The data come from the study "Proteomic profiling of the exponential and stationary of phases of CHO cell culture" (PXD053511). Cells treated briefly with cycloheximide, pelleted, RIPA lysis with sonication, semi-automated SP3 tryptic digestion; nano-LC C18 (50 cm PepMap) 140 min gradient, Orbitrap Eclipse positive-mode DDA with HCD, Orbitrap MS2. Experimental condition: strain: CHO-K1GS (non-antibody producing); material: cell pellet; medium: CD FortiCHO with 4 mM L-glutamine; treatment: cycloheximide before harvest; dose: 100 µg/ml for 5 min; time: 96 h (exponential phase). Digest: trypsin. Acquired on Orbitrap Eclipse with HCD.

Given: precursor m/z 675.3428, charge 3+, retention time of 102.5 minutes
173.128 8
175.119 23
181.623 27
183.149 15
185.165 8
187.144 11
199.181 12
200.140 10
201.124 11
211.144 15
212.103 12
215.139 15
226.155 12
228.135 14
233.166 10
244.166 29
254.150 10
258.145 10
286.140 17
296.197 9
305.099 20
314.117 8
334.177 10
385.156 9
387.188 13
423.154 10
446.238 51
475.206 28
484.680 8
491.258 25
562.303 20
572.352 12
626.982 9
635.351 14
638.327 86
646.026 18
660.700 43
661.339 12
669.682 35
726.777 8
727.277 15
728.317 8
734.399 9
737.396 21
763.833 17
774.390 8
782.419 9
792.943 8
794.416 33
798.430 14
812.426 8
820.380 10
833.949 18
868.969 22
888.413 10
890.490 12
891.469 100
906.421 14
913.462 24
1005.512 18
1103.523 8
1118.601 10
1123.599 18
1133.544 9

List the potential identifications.
DGLTGELGYLNPGVFTQSR
Certainty: confident, 99%

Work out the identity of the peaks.
ion	m/z
y1	175.12
int. PGV	254.15
a3	258.15
b3	286.14
int. LGY	334.18
b4	387.19
y8^2	446.24
y4	491.26
y5	638.33
y6	737.40
y7	794.42
b9-H2O	888.41
y8	891.47
b9	906.42
y9	1005.51
y10	1118.60
b11	1133.54
Further peaks fit a co-eluting peptide: ILPIMFPSLYR (2+, m/z 675.39): y5 635.35, y6 782.42, y7 913.46, y9 1123.60